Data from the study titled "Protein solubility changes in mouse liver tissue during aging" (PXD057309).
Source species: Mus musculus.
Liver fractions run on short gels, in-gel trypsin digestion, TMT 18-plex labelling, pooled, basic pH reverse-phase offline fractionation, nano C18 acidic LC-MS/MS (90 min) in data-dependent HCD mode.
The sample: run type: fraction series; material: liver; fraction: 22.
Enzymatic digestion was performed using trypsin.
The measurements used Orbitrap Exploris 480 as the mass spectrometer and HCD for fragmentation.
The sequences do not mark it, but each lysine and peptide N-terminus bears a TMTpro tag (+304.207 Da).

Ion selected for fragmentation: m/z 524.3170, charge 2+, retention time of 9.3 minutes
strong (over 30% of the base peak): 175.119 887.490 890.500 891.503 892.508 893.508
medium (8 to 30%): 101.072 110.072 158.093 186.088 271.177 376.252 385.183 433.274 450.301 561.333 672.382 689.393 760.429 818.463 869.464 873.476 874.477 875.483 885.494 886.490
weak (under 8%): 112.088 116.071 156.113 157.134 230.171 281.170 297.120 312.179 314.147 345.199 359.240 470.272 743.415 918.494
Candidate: AGQQALR
Match confidence: very high
Modified residues: only the fixed ones | Formula: C38[13C]7H79N13[15N]2O13 | Theoretical neutral mass: 1046.6157 Da | Share of listed intensity explained: 31% | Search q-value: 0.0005 | From protein: Stalled ribosome sensor GCN1 (Gcn1, E9PVA8) | Location: 1557-1563 | Measured neutral mass: 1046.619 Da | Residues the ladder does not order: none
Fragment ions: 101.072: Q immonium, 112.088: R-NH3 immonium, 158.093: y1-NH3, 175.119: y1, 271.177: y2-NH3, 314.147: internal GQQ, 359.240: y3, 376.252: b1, 385.183: internal GQQA, 433.274: b2, 470.272: y4-NH3, 561.333: b3, 672.382: y6, 689.393: b4, 760.429: b5